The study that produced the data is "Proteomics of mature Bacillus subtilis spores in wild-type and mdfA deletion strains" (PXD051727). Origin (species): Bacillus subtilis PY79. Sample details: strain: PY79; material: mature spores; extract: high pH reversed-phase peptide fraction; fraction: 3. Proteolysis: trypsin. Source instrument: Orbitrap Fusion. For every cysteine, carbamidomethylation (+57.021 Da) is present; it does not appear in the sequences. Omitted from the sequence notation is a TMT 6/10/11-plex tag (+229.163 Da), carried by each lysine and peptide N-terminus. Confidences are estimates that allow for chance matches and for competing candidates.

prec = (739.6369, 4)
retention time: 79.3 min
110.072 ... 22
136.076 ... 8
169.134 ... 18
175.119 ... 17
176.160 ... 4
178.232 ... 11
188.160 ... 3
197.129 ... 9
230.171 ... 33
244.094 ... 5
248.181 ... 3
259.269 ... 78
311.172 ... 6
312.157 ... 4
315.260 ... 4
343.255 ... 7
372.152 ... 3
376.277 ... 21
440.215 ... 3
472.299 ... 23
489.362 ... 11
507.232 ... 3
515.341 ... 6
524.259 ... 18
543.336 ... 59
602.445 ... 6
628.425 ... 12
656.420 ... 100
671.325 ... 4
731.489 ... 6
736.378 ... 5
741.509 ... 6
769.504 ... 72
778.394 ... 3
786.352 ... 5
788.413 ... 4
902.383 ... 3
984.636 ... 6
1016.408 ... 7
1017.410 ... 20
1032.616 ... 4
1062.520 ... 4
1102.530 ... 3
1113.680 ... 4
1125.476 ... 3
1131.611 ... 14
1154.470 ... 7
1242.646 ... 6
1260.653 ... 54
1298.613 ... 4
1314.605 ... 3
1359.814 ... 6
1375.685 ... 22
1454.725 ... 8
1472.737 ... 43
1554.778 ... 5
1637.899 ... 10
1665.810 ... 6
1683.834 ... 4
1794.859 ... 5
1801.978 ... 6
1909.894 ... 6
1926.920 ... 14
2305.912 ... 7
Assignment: IEALLPVNEQM(+15.99)PN(+0.98)ESYKPHDR (probable)
Formula: C124[13C]8H209N31[15N]2O41S
Calculated monoisotopic mass: 2954.5214 Da
Precursor mass error: -1.0 ppm
Explained intensity: 67%
Taxon: Bacillus subtilis
Neutral mass: 2954.518 Da
Residues whose order the peaks leave open: P6-M11, S15-K17, P18-D20
Peak assignments: 110.072 = immonium H | 136.076 = immonium Y | 169.134 = PV-28 internal | 175.119 = y1 | 197.129 = PV internal | 230.171 = whole tag | 244.094 = NE internal | 311.172 = PVN internal | 315.260 = a1 | 343.255 = b1 | 372.152 = NEQ internal | 440.215 = PVNE internal | 472.299 = b2 | 507.232 = y4-17 | 515.341 = a3 | 524.259 = y4 | 543.336 = b3 | 628.425 = a4 | 656.420 = b4 | 741.509 = a5 | 769.504 = b5 | 1131.611 = y7 | 1260.653 = y8 | 1375.685 = y9 | 1454.725 = y10-18 | 1472.737 = y10 | 1683.834 = y12-64 | 1926.920 = y14-64